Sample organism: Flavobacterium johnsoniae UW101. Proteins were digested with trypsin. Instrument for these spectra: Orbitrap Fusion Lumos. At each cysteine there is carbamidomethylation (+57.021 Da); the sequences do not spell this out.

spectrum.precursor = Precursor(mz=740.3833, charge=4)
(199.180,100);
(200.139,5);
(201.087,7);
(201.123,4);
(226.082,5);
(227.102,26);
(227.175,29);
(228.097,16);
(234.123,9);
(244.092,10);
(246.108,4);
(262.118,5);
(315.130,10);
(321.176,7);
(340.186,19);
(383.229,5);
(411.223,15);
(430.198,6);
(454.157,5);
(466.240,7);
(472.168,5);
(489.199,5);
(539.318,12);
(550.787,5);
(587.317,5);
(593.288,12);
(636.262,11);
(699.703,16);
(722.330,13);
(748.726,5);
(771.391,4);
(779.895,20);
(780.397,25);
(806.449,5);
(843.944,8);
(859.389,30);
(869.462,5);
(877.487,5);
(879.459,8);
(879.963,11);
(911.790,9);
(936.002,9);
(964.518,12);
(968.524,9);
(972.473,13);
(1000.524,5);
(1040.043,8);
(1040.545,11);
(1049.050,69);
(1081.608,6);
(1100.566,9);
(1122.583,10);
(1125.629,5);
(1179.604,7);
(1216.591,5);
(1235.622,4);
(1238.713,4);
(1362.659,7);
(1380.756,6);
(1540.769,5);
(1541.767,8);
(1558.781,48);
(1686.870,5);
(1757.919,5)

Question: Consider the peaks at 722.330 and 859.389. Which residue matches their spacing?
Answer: The peaks are 137.059 apart, matching histidine (H) with residue mass 137.059.

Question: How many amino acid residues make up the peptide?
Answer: Number of residues: 27.

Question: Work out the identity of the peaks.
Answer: {"321.176": "y3", "593.288": "y6", "722.330": "y7", "859.389": "y8", "430.198": "y8++", "972.473": "y9", "1100.566": "y10", "550.787": "y10++", "1362.659": "y12", "1558.781": "y14", "779.895": "y14++", "1686.870": "y15", "843.944": "y15++", "1757.919": "y16", "879.459": "y16++", "936.002": "y17++", "1000.524": "y18++", "1049.050": "y19++", "699.703": "y19+++", "1122.583": "y20++", "748.726": "y20+++", "1179.604": "y21++", "227.175": "b2", "1540.769": "y14-H2O", "1541.767": "y14-NH3", "1040.043": "y19-H2O++", "1040.545": "y19-NH3++", "1235.622": "y22-NH3++", "383.229": "b4-H2O", "199.180": "a2", "200.139": "int AK", "201.087": "int AE", "201.123": "int IS", "226.082": "int EN-H2O", "227.102": "int PE", "228.097": "int SSA-H2O", "234.123": "int NF-CO", "244.092": "int EN", "246.108": "int SSA", "262.118": "int NF", "315.130": "int AEN", "340.186": "int PEI", "411.223": "int PEIA", "539.318": "int PEIAK", "587.317": "int PVFDK", "780.397": "y14++ M+1", "879.963": "y16++ M+1"}

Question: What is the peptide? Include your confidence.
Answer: LISSAENFPEIAKPVFDKIHESNASSK
Chance of being right: 0.99

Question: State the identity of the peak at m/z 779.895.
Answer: Ion: y14++. m/z: 779.895. Corresponds to the last 14 residues (PVFDKIHESNASSK), charge 2+.

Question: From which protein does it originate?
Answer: Fused isobutyryl-CoA mutase (icmF, A5FHG1), residues 169 to 195.

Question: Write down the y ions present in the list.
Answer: y3, y6, y7, y8, y9, y10, y12, y14, y15, y16, y17, y18, y19, y20 and y21.

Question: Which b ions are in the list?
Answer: b2.